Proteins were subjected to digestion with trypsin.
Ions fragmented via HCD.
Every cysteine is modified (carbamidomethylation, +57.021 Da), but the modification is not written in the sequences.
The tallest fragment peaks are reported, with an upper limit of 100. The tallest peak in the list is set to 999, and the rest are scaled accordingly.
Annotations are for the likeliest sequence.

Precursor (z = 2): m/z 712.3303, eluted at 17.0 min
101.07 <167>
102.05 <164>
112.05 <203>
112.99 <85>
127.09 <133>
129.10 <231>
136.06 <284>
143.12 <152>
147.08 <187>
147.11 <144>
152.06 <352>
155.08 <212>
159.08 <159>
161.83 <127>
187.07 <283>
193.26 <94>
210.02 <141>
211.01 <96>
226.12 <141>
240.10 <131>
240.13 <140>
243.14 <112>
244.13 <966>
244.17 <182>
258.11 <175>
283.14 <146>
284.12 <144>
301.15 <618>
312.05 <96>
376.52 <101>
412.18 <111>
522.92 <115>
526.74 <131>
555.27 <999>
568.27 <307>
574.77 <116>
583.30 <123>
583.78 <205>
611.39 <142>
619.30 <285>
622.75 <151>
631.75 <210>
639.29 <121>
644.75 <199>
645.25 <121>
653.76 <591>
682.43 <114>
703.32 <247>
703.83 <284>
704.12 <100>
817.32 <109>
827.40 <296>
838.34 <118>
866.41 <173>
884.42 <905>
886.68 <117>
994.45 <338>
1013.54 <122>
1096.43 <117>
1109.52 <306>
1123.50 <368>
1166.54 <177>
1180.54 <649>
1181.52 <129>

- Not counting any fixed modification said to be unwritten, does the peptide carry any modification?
  None to report.

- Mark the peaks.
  {"y1 +Q": 147.08, "y2 +P": 244.13, "y3 +G": 301.15, "y8": 827.40, "y9 +G": 884.42, "y11 +PQ": 1109.52, "y11++": 555.27, "y12 +G": 1166.54, "y12++": 583.78, "y13++ +A": 619.30, "b2 +GE": 187.07, "b3 +A": 258.11, "b5 +GP": 412.18, "b11": 994.45, "b12 +E": 1123.50, "b13 +G": 1180.54, "b14++ +P": 639.29, "y2-H2O": 226.12, "y3-H2O": 283.14, "y3-NH3": 284.12, "y9-H2O": 866.41, "y12-H2O++": 574.77, "b3-H2O": 240.10, "a2": 159.08, "precursor-H2O++": 703.32, "precursor-NH3++": 703.83, "int GP-CO": 127.09, "int GP": 155.08, "immonium Q": 101.07, "immonium E": 102.05}

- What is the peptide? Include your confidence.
  GEAGPQGPRGSEGPQ
Est. probability: 99%

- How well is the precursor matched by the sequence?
  The error is -1.9 ppm relative to the theoretical m/z of 712.3317.

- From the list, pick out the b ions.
  b2, b3, b5, b11, b12, b13 and b14.